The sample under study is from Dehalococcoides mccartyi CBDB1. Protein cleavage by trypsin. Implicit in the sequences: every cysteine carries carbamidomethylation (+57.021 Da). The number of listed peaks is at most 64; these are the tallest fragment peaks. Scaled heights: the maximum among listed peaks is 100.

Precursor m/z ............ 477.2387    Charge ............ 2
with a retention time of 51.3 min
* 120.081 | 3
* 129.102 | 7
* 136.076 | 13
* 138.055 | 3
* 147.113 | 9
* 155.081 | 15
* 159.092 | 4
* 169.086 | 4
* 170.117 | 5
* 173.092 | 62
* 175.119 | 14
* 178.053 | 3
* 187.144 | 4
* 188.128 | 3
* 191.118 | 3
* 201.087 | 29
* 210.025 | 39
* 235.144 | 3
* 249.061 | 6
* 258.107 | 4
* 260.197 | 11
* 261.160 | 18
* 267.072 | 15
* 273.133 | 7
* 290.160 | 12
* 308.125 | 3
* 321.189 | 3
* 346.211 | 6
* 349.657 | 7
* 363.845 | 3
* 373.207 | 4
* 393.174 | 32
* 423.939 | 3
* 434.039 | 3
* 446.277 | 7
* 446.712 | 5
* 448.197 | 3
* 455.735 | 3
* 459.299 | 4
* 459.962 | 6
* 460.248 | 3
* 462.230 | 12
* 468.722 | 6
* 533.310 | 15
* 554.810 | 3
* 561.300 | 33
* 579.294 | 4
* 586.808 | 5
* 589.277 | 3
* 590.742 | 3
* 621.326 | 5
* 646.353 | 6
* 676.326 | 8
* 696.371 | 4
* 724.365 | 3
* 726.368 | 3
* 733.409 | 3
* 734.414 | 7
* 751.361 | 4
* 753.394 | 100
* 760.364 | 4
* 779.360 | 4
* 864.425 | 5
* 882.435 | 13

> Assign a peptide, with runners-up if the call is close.
AEGYSWLK
P(correct): 99%

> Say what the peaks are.
y1+: 147.113
y2+: 260.197
y3+: 446.277
y4+: 533.310
y5+: 696.371
y6+: 753.394
y7+: 882.435
b2+: 201.087
b3+: 258.107
y1-H2O+: 129.102
y7-H2O+: 864.425
a2+: 173.092
int. GYS: 308.125
immonium Y: 136.076
immonium W: 159.092

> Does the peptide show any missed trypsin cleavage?
No missed sites.

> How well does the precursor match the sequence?
The error is -2.7 ppm relative to the theoretical m/z of 477.2400.

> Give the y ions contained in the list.
y1, y2, y3, y4, y5, y6 and y7.